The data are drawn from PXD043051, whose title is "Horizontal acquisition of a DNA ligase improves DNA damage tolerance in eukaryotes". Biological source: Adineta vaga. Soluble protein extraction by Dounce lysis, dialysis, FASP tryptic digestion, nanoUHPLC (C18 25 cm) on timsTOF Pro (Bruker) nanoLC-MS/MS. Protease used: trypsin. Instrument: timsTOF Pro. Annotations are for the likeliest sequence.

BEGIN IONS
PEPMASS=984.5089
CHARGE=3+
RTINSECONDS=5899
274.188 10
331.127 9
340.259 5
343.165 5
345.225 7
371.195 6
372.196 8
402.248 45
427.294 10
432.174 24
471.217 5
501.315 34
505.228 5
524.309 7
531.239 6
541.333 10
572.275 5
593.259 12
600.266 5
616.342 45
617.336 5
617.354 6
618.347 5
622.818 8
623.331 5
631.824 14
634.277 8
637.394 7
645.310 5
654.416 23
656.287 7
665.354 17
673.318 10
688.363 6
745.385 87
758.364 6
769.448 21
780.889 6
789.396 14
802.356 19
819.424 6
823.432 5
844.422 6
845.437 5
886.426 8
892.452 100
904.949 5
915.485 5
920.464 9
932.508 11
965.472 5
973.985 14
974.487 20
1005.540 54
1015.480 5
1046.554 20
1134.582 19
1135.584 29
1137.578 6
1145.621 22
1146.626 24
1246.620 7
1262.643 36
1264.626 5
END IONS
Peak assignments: none made
Top hit: unknown
Precursor neutral mass: 2950.505 Da